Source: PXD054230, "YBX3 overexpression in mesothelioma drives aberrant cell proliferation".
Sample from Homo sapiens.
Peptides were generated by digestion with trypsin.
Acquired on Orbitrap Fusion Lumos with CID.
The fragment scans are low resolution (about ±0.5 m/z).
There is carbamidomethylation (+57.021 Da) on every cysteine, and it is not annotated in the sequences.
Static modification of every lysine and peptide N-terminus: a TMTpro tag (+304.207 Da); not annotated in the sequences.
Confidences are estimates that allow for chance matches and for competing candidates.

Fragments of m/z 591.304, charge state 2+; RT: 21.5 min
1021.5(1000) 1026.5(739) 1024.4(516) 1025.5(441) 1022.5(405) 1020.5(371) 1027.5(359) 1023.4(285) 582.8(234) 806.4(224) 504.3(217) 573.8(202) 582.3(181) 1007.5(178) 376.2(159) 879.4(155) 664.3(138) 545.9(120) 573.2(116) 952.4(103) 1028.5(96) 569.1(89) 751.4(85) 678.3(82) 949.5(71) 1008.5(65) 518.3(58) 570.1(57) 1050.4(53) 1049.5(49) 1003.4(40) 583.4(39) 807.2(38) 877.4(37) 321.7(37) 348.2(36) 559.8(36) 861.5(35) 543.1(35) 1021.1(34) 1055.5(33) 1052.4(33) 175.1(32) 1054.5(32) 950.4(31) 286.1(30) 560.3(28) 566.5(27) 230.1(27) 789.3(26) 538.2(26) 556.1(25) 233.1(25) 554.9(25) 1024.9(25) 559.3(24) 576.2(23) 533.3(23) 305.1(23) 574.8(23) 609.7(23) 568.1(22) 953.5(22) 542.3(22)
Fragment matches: 175.1 y1+ +R, 518.3 y4+ +SQQ, 678.3 y5+ +C, 806.4 y6+ +Q, 376.2 b1+ +A, 504.3 b2+ +Q, 664.3 b3+ +C, 751.4 b4+ +S, 879.4 b5+ +Q, 1007.5 b6+ +Q, 286.1 y2-NH3+, 789.3 y6-NH3+, 861.5 b5-H2O+, 348.2 a1+, 582.3 precursor-H2O++, 807.2 y6+ iso1, 1008.5 b6+ iso1
Best candidate: AQCSQQR - 99%
Mods: only the fixed ones; Molecular formula: C40[13C]7H81N15[15N]2O16S; Share of listed intensity explained: 22%; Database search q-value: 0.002; From protein: Agrin (AGRN, O00468); Stretches of unproven order: none